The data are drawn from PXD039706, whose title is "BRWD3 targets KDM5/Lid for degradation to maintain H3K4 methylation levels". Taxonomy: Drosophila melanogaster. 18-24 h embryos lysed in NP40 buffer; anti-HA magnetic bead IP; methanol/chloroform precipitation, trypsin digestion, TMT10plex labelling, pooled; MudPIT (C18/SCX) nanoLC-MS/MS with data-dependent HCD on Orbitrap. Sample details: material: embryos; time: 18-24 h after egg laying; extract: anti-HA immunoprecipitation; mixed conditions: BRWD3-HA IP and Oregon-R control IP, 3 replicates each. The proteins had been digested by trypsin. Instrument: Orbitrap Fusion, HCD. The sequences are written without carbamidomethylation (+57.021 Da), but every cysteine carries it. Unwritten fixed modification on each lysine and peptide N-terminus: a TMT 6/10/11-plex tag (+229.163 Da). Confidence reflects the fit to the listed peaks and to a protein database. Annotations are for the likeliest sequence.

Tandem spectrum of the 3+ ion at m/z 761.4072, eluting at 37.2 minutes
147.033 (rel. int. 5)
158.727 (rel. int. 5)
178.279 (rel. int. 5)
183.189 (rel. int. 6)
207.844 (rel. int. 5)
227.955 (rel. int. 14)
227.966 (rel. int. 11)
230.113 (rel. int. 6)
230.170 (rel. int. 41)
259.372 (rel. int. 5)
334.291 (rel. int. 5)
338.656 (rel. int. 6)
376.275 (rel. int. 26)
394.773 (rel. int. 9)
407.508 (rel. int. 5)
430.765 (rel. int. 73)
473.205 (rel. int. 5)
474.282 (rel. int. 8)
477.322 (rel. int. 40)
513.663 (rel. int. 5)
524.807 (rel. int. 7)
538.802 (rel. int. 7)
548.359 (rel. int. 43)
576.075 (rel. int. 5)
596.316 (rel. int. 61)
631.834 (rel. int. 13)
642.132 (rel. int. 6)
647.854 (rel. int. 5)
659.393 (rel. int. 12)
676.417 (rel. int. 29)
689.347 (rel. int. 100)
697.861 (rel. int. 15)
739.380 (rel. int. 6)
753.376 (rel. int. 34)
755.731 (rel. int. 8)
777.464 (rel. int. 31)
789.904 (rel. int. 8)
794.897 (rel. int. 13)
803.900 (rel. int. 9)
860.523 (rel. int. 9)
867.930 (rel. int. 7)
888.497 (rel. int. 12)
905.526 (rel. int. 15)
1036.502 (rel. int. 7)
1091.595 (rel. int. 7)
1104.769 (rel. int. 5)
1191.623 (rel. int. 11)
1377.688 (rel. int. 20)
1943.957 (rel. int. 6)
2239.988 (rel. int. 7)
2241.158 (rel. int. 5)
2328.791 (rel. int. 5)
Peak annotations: y1 376.275; y2 477.322; y3 548.359; y4 676.417; y5 777.464; y6 905.526; y8 1091.595; b4 860.523; b4++ 430.765; b5++ 474.282; b6++ 538.802; b7 1191.623; b7++ 596.316; b8++ 631.834; b9 1377.688; b9++ 689.347; b10++ 753.376; b11++ 803.900; b12++ 867.930; y4-NH3 659.393; y6-NH3 888.497; b11-H2O++ 794.897; prec-NH3+++ 755.731; int(QT) 230.113; cleaved tag 230.170
Putative peptide: KGTDSEDADQTQATK
P(correct): 99%
Chemical formula: C86[13C]12H163N22[15N]3O36
Theoretical neutral mass: 2281.2006 Da
Intensity explained: 78%
Cleavages seen: 11 of 14
Protein match: Zinc finger protein indra (indra, Q8IRH5)
Position in protein: 358-372
Species: Drosophila melanogaster
Measured neutral mass: 2281.200 Da
Stretches of unproven order: K1-D4